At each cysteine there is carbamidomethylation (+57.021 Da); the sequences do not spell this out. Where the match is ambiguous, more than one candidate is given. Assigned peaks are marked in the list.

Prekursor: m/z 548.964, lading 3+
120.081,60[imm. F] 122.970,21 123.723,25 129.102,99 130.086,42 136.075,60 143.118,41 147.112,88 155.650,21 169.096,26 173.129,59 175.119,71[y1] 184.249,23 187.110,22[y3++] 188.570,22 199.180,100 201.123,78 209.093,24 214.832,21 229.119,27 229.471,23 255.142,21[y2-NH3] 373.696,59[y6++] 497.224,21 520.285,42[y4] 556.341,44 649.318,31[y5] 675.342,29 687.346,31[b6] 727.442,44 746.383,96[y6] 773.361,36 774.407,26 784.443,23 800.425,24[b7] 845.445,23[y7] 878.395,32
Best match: KVVDNMIVPEFTPR
Probability correct: 0.99
Formula: C74H121N19O21S | Monoisotopic mass: 1643.8705 Da | Explained intensity: 31% | Backbone bonds with an ion: 7 of 13 | Organism: Aspergillus brasiliensis | Precursor neutral mass: 1643.870 Da

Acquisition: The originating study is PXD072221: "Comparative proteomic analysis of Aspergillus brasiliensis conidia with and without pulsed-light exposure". Organism of origin: Aspergillus brasiliensis CBS 101740. Sample details: strain: CBS 101740; material: conidia; treatment: untreated control; dose: 0 J/cm2. The protease here was trypsin. The measurements were made on Q Exactive HF.